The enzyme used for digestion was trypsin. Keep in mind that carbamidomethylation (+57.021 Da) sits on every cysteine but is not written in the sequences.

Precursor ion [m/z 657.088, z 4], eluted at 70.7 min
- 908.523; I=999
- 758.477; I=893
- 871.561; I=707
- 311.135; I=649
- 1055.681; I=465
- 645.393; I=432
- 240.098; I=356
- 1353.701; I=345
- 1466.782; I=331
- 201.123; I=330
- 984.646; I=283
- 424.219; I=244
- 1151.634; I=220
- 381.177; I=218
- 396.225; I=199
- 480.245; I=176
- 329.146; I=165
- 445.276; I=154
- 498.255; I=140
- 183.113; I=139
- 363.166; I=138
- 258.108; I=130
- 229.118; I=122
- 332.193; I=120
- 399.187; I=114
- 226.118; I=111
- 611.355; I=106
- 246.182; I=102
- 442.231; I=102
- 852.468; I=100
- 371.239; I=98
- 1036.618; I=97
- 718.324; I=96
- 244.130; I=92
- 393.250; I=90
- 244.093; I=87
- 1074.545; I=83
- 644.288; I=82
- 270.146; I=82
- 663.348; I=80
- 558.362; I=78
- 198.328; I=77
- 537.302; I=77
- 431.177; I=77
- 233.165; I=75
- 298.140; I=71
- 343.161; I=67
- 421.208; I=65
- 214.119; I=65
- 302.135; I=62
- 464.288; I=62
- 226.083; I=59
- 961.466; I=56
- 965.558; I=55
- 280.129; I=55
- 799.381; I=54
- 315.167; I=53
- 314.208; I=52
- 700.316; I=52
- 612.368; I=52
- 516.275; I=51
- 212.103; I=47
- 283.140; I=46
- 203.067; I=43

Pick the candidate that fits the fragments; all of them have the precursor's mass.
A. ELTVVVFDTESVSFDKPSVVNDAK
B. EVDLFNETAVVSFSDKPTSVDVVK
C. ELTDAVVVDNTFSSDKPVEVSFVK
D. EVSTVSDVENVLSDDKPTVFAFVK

Answer: D (EVSTVSDVENVLSDDKPTVFAFVK). Matched b and y ions: 1 for A, 2 for B, 2 for C and 11 for D.

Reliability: very strong
Annotated peaks: [(246.182, "y2"), (393.250, "y3"), (464.288, "y4"), (611.355, "y5"), (908.523, "y8"), (1036.618, "y9"), (1151.634, "y10"), (1353.701, "y12"), (1466.782, "y13"), (229.118, "b2"), (718.324, "b7"), (298.140, "b3-18"), (399.187, "b4-18"), (498.255, "b5-18"), (700.316, "b7-18"), (799.381, "b8-18"), (201.123, "a2"), (302.135, "internal VSD"), (343.161, "internal VEN"), (431.177, "internal SDVE"), (663.348, "internal PTVFAF")]
Probably mixed in: EQALILSLLNAK (2+), giving b2 258.108, b3 329.146, y3 332.193, b4 442.231, y4 445.276, y5 558.362, y6 645.393, y7 758.477, y8 871.561, y9 984.646, y10 1055.681